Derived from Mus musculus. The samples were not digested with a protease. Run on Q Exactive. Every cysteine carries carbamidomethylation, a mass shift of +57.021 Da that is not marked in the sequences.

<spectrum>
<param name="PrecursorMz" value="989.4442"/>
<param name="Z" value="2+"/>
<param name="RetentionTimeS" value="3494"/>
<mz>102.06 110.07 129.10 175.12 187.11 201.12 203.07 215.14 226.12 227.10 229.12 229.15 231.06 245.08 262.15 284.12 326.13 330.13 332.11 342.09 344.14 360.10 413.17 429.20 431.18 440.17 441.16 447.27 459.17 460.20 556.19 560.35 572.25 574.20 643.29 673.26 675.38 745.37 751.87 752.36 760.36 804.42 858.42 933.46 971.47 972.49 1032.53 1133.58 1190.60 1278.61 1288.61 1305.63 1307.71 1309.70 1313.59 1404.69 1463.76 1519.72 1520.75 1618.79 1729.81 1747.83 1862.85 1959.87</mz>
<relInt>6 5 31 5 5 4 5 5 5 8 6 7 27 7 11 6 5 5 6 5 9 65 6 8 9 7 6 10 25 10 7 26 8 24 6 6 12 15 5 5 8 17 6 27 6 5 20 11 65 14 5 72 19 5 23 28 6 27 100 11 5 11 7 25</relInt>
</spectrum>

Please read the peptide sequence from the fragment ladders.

For the precursor at m/z 989.4442 in charge state 2+, the neutral mass is 1976.874 Da.

We read the y series from the C-terminus, starting from water plus a proton (19.018):
y1 175.12: +156.10 = R
y2 262.15: +87.03 = S
y4 447.27: +185.12 = a gap that could be G + K
y5 560.35: +113.08 = L/I
y6 675.38: +115.03 = D
y7 804.42: +129.04 = E
y8 933.46: +129.04 = E
y9 1032.53: +99.07 = V
y10 1133.58: +101.05 = T
y11 1190.60: +57.02 = G
y12 1305.63: +115.03 = D
y13 1404.69: +99.06 = V
y14 1519.72: +115.03 = D
y15 1618.79: +99.07 = V
y16 1747.83: +129.04 = E
y17 1862.85: +115.02 = D
End of the y ladder to MH+: 115.03 = D

b series, read from the N-terminus, beginning at a proton (1.007):
b2 231.06: +230.05 = perhaps D + D
b3 360.10: +129.04 = E
b4 459.17: +99.07 = V
b5 574.20: +115.03 = D
b6 673.26: +99.06 = V

Reading, N- to C-terminus: DDEVDVDGTVEEDL{185.12}SR (unresolved stretches are given as masses). L is written for L/I.

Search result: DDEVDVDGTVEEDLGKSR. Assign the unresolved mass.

185.12: GK, 185.116 by calculation
Its calculated mass is 1976.881 Da, and the precursor gives 1976.874.

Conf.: 0.99
Labelled peaks:
m/z 175.12: y1
m/z 262.15: y2
m/z 447.27: y4
m/z 560.35: y5
m/z 675.38: y6
m/z 804.42: y7
m/z 933.46: y8
m/z 1032.53: y9
m/z 1133.58: y10
m/z 1190.60: y11
m/z 1305.63: y12
m/z 1404.69: y13
m/z 1519.72: y14
m/z 760.36: y14²⁺
m/z 1618.79: y15
m/z 1747.83: y16
m/z 1862.85: y17
m/z 231.06: b2
m/z 360.10: b3
m/z 459.17: b4
m/z 574.20: b5
m/z 673.26: b6
m/z 1288.61: y12-NH3
m/z 1729.81: y16-H2O
m/z 342.09: b3-H2O
m/z 441.16: b4-H2O
m/z 556.19: b5-H2O
m/z 203.07: a2
m/z 332.11: a3
m/z 431.18: a4
m/z 201.12: int(TV)
m/z 229.12: int(EV)
m/z 245.08: int(DE)
m/z 326.13: int(DEV-H2O)
m/z 330.13: int(DVD)
m/z 344.14: int(DEV)
m/z 429.20: int(VDVD)
m/z 102.06: immonium E